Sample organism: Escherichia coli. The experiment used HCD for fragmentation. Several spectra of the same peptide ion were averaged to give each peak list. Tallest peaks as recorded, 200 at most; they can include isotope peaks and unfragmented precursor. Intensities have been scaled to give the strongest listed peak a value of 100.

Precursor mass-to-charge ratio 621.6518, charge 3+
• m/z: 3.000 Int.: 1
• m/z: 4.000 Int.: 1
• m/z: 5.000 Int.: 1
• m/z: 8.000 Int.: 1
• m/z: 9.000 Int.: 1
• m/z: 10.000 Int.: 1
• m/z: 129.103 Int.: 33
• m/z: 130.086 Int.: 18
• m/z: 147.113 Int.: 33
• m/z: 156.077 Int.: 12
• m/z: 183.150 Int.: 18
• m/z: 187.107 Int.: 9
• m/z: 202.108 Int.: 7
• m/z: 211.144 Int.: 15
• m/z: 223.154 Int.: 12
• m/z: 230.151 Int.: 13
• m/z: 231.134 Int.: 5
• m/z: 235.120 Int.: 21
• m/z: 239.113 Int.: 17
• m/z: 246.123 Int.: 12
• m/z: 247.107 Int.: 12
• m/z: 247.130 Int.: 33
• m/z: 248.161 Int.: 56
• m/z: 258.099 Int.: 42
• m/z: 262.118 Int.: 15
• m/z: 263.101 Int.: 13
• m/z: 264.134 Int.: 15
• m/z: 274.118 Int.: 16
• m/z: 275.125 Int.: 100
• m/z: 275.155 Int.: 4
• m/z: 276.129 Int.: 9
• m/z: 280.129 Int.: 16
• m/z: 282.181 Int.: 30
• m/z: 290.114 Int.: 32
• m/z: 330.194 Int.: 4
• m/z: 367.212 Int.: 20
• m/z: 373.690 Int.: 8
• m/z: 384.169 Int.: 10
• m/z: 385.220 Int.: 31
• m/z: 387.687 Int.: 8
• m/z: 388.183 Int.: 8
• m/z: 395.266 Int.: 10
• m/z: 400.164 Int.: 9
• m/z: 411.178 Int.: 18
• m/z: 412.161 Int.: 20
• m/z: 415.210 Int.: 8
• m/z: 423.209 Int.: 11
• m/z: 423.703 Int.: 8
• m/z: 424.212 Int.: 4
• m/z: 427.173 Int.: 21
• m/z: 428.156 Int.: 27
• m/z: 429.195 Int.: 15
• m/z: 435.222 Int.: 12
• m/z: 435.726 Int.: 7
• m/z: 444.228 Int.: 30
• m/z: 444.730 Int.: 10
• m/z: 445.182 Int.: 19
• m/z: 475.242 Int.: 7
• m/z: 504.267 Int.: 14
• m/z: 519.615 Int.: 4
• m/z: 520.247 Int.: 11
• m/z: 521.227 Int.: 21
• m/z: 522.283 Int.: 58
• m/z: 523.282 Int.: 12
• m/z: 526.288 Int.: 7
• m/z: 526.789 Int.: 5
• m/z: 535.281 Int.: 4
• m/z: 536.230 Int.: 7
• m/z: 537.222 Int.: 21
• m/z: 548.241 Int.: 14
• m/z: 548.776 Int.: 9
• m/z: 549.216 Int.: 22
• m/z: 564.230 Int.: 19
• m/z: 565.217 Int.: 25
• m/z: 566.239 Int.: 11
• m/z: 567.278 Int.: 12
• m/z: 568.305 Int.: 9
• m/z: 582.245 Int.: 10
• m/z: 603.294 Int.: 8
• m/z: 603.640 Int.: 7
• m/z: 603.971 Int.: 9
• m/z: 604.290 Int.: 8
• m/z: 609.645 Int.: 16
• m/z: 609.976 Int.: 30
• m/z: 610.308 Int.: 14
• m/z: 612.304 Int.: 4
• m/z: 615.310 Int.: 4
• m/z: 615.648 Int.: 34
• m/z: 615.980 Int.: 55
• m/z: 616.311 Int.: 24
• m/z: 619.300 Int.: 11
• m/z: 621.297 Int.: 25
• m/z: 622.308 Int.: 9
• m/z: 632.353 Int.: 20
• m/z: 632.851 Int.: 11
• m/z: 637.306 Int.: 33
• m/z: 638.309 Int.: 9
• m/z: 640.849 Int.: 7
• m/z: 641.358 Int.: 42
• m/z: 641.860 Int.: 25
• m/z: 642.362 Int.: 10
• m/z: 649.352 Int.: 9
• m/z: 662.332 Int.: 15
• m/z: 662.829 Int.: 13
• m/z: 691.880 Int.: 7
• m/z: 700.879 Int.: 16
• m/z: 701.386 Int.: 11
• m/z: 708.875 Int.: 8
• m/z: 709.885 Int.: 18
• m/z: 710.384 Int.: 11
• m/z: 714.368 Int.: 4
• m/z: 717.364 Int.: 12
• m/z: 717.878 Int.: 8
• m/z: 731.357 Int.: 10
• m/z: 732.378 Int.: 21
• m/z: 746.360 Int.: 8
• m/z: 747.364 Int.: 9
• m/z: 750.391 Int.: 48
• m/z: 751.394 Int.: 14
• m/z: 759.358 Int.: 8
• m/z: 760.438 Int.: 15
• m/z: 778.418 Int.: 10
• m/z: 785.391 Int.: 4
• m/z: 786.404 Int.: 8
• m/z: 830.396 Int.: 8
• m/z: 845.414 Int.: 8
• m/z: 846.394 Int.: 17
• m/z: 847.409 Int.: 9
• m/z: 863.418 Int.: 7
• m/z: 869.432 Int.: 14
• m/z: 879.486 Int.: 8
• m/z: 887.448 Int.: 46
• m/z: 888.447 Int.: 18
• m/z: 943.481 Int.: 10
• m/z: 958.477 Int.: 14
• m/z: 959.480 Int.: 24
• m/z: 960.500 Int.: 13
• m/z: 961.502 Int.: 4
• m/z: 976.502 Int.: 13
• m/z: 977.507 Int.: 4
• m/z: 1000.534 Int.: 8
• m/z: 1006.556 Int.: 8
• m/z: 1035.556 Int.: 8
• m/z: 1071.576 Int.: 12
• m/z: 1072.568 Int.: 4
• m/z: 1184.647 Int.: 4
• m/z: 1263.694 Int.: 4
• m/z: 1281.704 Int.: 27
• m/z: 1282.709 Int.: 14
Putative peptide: QY(ox)HHPLAIHLDHHTK
Estimated probability: 0.99
Close rivals: none in contention
Modifications: oxidation on Y2
Intensity explained: 67%
Protein: D-tagatose-1,6-bisphosphate aldolase subunit GatY (gatY, P0C8J6)
Location: 72-86
Annotation: 147.113 (y1) | 248.161 (y2) | 385.220 (y3) | 522.283 (y4) | 637.306 (y5) | 750.391 (y6) | 887.448 (y7) | 444.228 (y7^2) | 1000.534 (y8) | 1071.576 (y9) | 1184.647 (y10) | 1281.704 (y11) | 641.358 (y11^2) | 709.885 (y12^2) | 778.418 (y13^2) | 445.182 (b3) | 582.245 (b4) | 863.418 (b7) | 976.502 (b8) | 129.103 (y1-H2O) | 130.086 (y1-NH3) | 230.151 (y2-H2O) | 231.134 (y2-NH3) | 367.212 (y3-H2O) | 504.267 (y4-H2O) | 619.300 (y5-H2O) | 732.378 (y6-H2O) | 869.432 (y7-H2O) | 435.222 (y7-H2O^2) | 1263.694 (y11-H2O) | 632.353 (y11-H2O^2) | 700.879 (y12-H2O^2) | 290.114 (b2-H2O) | 427.173 (b3-H2O) | 428.156 (b3-NH3) | 564.230 (b4-H2O) | 565.217 (b4-NH3) | 387.687 (b6-H2O^2) | 388.183 (b6-NH3^2) | 845.414 (b7-H2O) | 846.394 (b7-NH3) | 423.209 (b7-H2O^2) | 423.703 (b7-NH3^2) | 959.480 (b8-NH3) | 548.776 (b9-NH3^2) | 662.332 (b11-H2O^2) | 731.357 (b12-NH3^2) | 280.129 (a2) | 615.648 (precursor-H2O^3) | 615.980 (precursor-NH3^3) | 183.150 (PL-CO internal) | 211.144 (PL internal) | 235.120 (HP internal) | 239.113 (HT internal) | 247.130 (HH-CO internal) | 275.125 (HH internal) | 282.181 (PLA internal) | 395.266 (PLAI internal) | 276.129 (HH internal M+1) | 424.212 (b7-NH3^2 M+1) | 435.726 (y7-H2O^2 M+1) | 444.730 (y7^2 M+1) | 523.282 (y4 M+1) | 616.311 (precursor-NH3^3 M+1) | 632.851 (y11-H2O^2 M+1) | 638.309 (y5 M+1) | 641.860 (y11^2 M+1) | 642.362 (y11^2 M+2) | 662.829 (b11-H2O^2 M+1) | 701.386 (y12-H2O^2 M+1) | 710.384 (y12^2 M+1) | 751.394 (y6 M+1) | 847.409 (b7-NH3 M+1) | 888.447 (y7 M+1) | 977.507 (b8 M+1) | 1072.568 (y9 M+1) | 1282.709 (y11 M+1)